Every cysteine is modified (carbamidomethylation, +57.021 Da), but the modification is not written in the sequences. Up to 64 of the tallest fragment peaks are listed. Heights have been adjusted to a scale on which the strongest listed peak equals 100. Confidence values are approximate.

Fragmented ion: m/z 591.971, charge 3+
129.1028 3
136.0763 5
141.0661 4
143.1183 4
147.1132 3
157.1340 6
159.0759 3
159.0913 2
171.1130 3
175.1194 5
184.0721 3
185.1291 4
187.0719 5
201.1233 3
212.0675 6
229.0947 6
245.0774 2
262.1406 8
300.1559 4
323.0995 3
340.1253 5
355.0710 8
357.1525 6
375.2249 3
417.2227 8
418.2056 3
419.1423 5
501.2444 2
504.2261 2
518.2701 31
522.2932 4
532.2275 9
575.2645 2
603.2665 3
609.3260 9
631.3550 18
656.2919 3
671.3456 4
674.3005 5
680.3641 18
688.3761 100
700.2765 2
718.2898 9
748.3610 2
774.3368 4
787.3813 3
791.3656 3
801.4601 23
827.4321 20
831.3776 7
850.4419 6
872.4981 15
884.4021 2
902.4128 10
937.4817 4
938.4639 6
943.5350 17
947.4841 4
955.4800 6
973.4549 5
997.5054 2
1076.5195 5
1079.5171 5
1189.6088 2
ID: ADISSDEIAAIGITNQR (99%)
PTMs: none | Molecular formula: C73H124N22O29 | Monoisotopic mass: 1772.8905 Da | Intensity explained: 60% | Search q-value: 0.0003 | Protein: Glycerol kinase (glpK, A0A330GE92)
Identified fragments:
143.1183: internal-IG-CO
157.1340: internal-IA-CO
159.0759: a2
171.1130: internal-IG
175.1194: y1
185.1291: internal-IA
187.0719: b2
201.1233: internal-IS
245.0774: internal-DE
300.1559: b3
417.2227: y3
419.1423: internal-SSDE
501.2444: y4-NH3
518.2701: y4
631.3550: y5
671.3456: y6-NH3
688.3761: y6
700.2765: b7-H2O
718.2898: b7
801.4601: y7
831.3776: b8
872.4981: y8
884.4021: b9-H2O
902.4128: b9
943.5350: y9
973.4549: b10

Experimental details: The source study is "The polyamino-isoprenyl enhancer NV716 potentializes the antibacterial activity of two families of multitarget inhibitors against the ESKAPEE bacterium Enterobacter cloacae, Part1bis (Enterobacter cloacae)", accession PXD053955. In terms of species, the sample is from Enterobacter cloacae. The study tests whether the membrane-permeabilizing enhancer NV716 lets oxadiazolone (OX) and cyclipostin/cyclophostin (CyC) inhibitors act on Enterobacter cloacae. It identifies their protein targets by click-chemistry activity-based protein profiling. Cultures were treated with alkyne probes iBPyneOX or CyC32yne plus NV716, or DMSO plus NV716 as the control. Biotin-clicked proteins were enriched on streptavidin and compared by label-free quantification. Sample conditions: strain: ATCC 23355; material: cell lysate; extract: streptavidin enrichment of click-labelled proteins. Digestion of the proteins employed trypsin. The mass spectrometer was Q Exactive Plus. Multiply charged fragments may be listed at their singly charged m/z, since the data were charge-deconvoluted.